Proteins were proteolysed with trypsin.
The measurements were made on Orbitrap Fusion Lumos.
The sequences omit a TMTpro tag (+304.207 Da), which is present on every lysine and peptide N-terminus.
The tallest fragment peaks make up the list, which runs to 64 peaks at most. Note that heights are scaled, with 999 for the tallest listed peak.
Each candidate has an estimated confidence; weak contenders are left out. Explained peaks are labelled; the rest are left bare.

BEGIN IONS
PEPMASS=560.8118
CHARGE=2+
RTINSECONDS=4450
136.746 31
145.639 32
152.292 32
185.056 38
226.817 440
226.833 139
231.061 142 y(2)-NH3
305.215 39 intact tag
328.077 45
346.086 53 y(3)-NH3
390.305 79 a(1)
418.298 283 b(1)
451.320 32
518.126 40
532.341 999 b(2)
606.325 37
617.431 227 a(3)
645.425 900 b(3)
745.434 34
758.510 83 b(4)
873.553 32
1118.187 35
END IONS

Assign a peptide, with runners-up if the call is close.
INLLDDN
Confidence in the match: strong, 95%

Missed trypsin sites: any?
None.

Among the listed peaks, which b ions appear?
b1, b2, b3 and b4.

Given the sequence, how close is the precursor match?
The error is -0.5 ppm, given a calculated m/z of 560.8121.

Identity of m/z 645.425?
Peak m/z 645.425 -> b(3): the first 3 residues (INL), charge 1+.